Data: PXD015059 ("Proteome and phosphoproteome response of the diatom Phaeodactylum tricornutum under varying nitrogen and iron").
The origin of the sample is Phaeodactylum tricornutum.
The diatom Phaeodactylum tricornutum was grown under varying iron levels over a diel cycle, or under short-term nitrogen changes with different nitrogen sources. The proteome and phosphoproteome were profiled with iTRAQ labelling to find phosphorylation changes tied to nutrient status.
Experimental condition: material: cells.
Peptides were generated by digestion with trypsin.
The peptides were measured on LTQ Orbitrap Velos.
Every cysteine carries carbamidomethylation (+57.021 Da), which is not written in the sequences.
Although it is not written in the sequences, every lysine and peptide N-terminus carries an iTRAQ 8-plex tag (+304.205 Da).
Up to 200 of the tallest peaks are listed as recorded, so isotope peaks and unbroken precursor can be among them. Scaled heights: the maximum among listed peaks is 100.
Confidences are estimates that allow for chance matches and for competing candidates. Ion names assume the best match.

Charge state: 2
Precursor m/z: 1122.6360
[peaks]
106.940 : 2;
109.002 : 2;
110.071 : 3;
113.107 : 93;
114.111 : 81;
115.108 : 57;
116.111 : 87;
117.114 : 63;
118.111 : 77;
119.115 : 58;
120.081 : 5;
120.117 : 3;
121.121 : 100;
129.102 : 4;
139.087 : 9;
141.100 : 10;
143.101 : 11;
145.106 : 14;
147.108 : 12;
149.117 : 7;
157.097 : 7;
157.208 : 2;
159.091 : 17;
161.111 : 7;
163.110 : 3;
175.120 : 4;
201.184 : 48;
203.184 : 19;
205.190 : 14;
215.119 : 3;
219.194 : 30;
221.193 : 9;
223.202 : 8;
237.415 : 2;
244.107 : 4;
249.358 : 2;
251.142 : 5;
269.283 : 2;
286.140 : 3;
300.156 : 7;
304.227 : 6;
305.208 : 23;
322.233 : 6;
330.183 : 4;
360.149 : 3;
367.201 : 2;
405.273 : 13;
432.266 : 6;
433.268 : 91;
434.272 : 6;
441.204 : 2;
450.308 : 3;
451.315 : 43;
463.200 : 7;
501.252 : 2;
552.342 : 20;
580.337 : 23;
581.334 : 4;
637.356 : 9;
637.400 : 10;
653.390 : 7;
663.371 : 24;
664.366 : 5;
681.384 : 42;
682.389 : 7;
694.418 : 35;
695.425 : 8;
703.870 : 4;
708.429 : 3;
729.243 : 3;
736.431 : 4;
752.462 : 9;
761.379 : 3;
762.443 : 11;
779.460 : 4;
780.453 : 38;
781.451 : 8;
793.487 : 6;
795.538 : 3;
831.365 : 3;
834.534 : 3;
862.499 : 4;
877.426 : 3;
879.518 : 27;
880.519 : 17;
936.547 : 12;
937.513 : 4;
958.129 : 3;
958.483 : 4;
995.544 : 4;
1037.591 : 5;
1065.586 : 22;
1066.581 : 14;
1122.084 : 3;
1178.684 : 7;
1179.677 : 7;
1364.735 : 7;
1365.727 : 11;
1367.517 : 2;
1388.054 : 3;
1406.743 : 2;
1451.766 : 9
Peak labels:
m/z 113.11: tag reporter
m/z 114.11: tag reporter
m/z 115.11: tag reporter
m/z 116.11: tag reporter
m/z 117.11: tag reporter
m/z 118.11: tag reporter
m/z 119.12: tag reporter
m/z 120.12: tag reporter
m/z 121.12: tag reporter
m/z 129.10: int. VG-28
m/z 157.10: int. VG
m/z 159.09: imm(W)
m/z 244.11: int. GW
m/z 286.14: int. VGE
m/z 300.16: int. GEL
m/z 405.27: a1
m/z 433.27: b1
m/z 434.27: b1 13C
m/z 451.32: y1
m/z 552.34: a2
m/z 580.34: b2
m/z 637.40: y2
m/z 653.39: a3
m/z 663.37: b3-18
m/z 664.37: b3-17
m/z 681.38: b3
m/z 682.39: b3 13C
m/z 694.42: y3
m/z 695.43: y3 13C
m/z 752.46: a4
m/z 762.44: b4-18
m/z 780.45: b4
m/z 781.45: b4 13C
m/z 793.49: y4
m/z 862.50: b5-17
m/z 879.52: b5
m/z 880.52: b5 13C
m/z 936.55: b6
m/z 995.54: y6
m/z 1037.59: a7
m/z 1065.59: b7
m/z 1066.58: b7 13C
m/z 1178.68: b8
m/z 1179.68: y8
m/z 1364.74: b10
m/z 1365.73: y10
m/z 1451.77: b11
What it could be:
1. QFTVVGELADSVGWK	90%
Mods: only the fixed ones
Monoisotopic mass: 2243.2411 Da
Precursor error: +7.3 ppm
Matched intensity: 77%
Backbone bonds with an ion: 14 of 14
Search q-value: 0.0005
Protein match: Uncharacterized protein (PHATRDRAFT_25375, B7FSS8)
Position in protein: 134-148
Organism: Phaeodactylum tricornutum
Order not shown by the fragments: none